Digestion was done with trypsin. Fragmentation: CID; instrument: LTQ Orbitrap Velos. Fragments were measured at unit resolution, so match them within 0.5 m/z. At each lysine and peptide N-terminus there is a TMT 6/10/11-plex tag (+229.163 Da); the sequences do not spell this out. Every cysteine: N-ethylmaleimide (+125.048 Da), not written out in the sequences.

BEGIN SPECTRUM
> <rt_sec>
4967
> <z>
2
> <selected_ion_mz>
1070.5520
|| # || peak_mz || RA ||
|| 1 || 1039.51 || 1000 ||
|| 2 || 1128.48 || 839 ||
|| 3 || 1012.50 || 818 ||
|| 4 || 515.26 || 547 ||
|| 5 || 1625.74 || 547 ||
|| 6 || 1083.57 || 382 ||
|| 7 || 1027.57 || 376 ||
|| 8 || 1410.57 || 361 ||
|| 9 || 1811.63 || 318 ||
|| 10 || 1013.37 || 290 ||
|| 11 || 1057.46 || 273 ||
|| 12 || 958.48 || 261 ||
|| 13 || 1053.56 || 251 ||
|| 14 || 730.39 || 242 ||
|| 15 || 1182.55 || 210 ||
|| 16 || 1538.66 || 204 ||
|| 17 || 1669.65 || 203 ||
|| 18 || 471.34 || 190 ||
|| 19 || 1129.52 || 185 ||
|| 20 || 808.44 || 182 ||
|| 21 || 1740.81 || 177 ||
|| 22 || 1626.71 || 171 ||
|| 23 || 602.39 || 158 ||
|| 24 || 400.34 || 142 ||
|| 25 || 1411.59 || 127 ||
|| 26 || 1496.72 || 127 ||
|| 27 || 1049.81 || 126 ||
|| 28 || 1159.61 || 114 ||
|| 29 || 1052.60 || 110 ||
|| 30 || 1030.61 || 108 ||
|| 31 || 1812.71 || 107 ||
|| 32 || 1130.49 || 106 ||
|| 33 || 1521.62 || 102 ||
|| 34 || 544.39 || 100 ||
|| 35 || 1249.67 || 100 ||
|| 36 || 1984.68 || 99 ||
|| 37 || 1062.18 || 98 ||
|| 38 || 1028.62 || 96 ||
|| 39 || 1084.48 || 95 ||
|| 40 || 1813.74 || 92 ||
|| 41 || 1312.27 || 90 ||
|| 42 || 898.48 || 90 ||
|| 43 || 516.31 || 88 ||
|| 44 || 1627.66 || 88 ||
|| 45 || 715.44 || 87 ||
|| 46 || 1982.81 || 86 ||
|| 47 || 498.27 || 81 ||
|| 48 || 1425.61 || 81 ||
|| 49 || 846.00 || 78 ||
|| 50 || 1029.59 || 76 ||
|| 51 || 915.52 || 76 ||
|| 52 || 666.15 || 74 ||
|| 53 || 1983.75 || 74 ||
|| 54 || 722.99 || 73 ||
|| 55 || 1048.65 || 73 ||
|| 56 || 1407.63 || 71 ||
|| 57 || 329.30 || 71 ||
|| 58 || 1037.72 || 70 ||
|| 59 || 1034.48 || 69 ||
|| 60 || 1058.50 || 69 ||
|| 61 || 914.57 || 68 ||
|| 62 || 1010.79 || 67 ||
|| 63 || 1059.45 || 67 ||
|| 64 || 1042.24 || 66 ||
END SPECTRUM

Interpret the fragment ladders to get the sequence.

Precursor m/z 1070.5520 at 2+ works out to 2139.089 Da neutral mass.

We read the y series from the C-terminus, starting from water plus a proton (19.018):
y 515.26: +496.24 = unidentified residues
y 715.44: +200.18 = a gap that may be A + E, or L/I + S, or T + V (this step gives no order)
y 915.52: +200.08 = a gap that may be A + E, or L/I + S, or T + V (this step gives no order)
y 1012.50: +96.98 = P
y 1083.57: +71.07 = A
y 1182.55: +98.98 = V
y 1410.57: +228.02 = C(+125.05)
y 1538.66: +128.09 = Q
y 1669.65: +130.99 = M
y 1740.81: +71.16 = A
y 1811.63: +70.82 = A
What is left from the last y ion to MH+: 328.47 = V with the terminal +229.16

Take a proton (1.007) as the start and read the b series from the N-terminus:
b1 329.30: +328.29 = V with the terminal +229.16
b2 400.34: +71.04 = A
b3 471.34: +71.00 = A
b4 602.39: +131.05 = M
b5 730.39: +128.00 = Q
b6 958.48: +228.09 = C(+125.05)
b7 1057.46: +98.98 = V
b8 1128.48: +71.02 = A
b 1425.61: +297.13 = unidentified residues
b 1496.72: +71.11 = A
b 1625.74: +129.02 = E
Gap from the last b ion to MH+ - H2O: 496.35 = unidentified residues

What the steps support is VAAMQCVAP<gap 200.08>AE<gap 496.24>; they leave the rest open.

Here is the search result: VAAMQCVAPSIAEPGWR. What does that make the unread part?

SI accounts for the 200.08 gap (calc. 200.116).
PGWR accounts for the 496.24 gap (calc. 496.255).
The peptide's calculated mass is 2139.081 Da.

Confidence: confident
Peak annotations: b1 (329.30); b2 (400.34); b3 (471.34); y4 (515.26); y4 M+1 (516.31); b4 (602.39); y6 (715.44); b5 (730.39); y8-NH3 (898.48); y8 (915.52); b6 (958.48); y9 (1012.50); y9 M+1 (1013.37); b7-H2O (1039.51); b7 (1057.46); b7 M+1 (1058.50); y10 (1083.57); y10 M+1 (1084.48); b8 (1128.48); b8 M+1 (1129.52); y11 (1182.55); b11-H2O (1407.63); y12 (1410.57); y12 M+1 (1411.59); b11 (1425.61); b12 (1496.72); y13-NH3 (1521.62); y13 (1538.66); b13 (1625.74); b13 M+1 (1626.71); y14 (1669.65); y15 (1740.81); y16 (1811.63); y16 M+1 (1812.71)